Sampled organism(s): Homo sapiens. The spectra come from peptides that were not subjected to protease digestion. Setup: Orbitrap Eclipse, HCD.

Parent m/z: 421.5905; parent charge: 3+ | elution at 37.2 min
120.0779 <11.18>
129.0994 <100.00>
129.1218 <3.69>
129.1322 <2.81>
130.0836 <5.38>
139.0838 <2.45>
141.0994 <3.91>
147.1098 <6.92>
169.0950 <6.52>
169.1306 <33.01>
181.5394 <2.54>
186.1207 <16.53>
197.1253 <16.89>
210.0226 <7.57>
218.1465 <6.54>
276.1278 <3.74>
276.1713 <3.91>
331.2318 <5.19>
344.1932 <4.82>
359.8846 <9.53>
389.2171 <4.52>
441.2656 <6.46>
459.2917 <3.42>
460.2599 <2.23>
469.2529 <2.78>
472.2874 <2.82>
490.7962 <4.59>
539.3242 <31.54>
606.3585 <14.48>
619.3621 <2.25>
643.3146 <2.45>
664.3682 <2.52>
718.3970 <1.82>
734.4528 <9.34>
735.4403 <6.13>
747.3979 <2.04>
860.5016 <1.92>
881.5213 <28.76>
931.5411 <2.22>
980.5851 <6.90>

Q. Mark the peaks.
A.
218.1465 → y2
331.2318 → y3
459.2917 → y4
606.3585 → y5
734.4528 → y6
881.5213 → y7
441.2656 → y7^2
980.5851 → y8
490.7962 → y8^2
539.3242 → y9^2
359.8846 → y9^3
186.1207 → b2
169.0950 → b2-NH3
344.1932 → int. PVF
389.2171 → int. FQL
472.2874 → int. KPVF
619.3621 → int. PVFKF
120.0779 → immonium F

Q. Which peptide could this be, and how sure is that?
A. GKPVFKFQLAK [99%]